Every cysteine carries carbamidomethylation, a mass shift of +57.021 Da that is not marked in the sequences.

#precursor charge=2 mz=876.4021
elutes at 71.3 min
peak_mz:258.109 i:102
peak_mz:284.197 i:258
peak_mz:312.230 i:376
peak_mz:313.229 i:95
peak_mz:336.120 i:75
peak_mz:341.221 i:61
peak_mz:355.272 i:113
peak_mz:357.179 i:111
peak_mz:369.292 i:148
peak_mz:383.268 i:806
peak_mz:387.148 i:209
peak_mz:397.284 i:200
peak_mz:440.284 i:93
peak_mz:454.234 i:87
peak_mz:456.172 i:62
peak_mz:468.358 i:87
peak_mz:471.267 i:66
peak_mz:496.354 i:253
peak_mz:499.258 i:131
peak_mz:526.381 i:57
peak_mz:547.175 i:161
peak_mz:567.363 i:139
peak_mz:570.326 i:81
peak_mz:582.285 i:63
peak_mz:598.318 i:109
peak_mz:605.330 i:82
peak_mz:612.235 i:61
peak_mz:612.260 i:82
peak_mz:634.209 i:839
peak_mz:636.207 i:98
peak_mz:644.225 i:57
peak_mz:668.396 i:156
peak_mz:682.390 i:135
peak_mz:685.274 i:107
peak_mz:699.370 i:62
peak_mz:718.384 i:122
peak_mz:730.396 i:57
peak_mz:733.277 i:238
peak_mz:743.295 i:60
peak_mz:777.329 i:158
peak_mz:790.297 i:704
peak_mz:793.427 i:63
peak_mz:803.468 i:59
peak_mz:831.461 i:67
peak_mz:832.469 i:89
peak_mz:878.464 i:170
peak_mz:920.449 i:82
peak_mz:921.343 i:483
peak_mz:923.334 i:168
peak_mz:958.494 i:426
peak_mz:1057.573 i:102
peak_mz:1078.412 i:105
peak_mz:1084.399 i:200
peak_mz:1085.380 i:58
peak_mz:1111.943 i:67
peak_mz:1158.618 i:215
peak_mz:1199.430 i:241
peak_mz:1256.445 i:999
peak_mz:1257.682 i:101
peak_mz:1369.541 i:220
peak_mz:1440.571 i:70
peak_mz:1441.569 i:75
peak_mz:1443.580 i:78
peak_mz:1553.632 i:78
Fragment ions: 387.148 = y3 +HAC; 547.175 = y4 +C; 634.209 = y5 +S; 733.277 = y6 +V; 790.297 = y7 +G; 921.343 = y8 +M; 1084.399 = y9 +Y; 1199.430 = y10 +D; 1256.445 = y11 +G; 1369.541 = y12 +L; 685.274 = y12²⁺; 1440.571 = y13 +A; 1553.632 = y14 +L; 777.329 = y14²⁺; 312.230 = b3 +VVL; 383.268 = b4 +A; 496.354 = b5 +L; 668.396 = b7 +GD; 831.461 = b8 +Y; 355.272 = a4; 468.358 = a5; 803.468 = a8; 284.197 = int(VLA); 336.120 = int(GDY); 357.179 = int(ALGD); 397.284 = int(VLAL); 1441.569 = y13+i
ID: VVLALGDYMGVSCHAC
Estimated confidence: almost certain, 99%
Mods: only the fixed ones; Elemental formula: C74H118N20O23S3; Precursor error: +3.2 ppm; Explained intensity: 66%; Residues whose order the peaks leave open: H14-C16

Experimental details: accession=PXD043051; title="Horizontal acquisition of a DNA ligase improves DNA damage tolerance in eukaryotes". Species sampled: Adineta vaga. Sample details: material: whole animal soluble protein extract. Enzymatic digestion was performed using trypsin. Spectra from timsTOF Pro.